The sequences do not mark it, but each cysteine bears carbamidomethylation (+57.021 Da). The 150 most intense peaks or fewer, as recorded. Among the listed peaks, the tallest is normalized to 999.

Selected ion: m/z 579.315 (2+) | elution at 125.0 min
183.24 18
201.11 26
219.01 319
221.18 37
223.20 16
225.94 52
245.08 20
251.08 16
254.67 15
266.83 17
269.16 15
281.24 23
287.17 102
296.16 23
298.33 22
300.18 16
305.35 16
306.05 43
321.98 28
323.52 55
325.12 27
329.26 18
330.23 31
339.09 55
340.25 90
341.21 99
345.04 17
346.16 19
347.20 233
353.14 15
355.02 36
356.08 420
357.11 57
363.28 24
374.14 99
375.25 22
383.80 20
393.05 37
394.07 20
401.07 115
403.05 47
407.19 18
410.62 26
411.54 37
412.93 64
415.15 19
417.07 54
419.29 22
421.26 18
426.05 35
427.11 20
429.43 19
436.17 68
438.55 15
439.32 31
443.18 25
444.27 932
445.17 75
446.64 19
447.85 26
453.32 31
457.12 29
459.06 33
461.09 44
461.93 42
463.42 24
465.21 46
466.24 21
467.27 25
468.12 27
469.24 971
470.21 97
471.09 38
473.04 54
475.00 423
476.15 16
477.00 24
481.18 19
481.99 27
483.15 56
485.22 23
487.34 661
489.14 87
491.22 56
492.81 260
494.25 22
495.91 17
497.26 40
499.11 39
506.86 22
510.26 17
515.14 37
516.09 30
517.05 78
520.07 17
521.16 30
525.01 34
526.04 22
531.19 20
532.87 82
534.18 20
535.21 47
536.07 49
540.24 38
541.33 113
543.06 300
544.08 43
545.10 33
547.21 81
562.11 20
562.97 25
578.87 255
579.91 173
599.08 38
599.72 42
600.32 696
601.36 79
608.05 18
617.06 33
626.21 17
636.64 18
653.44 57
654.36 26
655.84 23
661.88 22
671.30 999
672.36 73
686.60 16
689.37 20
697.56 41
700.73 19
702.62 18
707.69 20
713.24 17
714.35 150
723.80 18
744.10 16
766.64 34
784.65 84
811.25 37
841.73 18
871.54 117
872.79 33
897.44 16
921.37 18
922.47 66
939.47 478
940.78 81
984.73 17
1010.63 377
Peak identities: 201.11 = y2-H2O; 219.01 = y2; 287.17 = b2; 347.20 = y3; 356.08 = b3-H2O; 357.11 = b3-H2O isotope; 374.14 = b3; 375.25 = b3 isotope; 444.27 = y4; 445.17 = y4 isotope; 469.24 = b4-H2O; 470.21 = b4-H2O isotope; 487.34 = b4; 492.81 = y9++; 540.24 = y5-H2O; 541.33 = y5-NH3; 600.32 = b5; 601.36 = b5 isotope; 671.30 = y6; 672.36 = y6 isotope; 714.35 = b6; 784.65 = y7; 871.54 = y8; 922.47 = b8-NH3; 939.47 = b8; 1010.63 = b9
Top candidate: [+42.0106]-MLSLLNPKAE
Confidence: 0.99
Other possibilities: none found
Mods: acetylation on the N-terminus; Cleavages seen: 9 of 9; From protein: T-complex protein 1 subunit zeta (cct6, O94515); Species: Schizosaccharomyces pombe; Precursor neutral mass: 1156.615 Da; Residues whose order the peaks leave open: none

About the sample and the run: Species sampled: Schizosaccharomyces pombe OY26. Sample details: strain: oy26; material: whole cell lysate; extract: in-gel digest with GluC. Enzymatic digestion was performed using Glu-C. These are CID spectra acquired on LTQ Orbitrap Elite. MS2 resolution: low (0.5 m/z tolerance).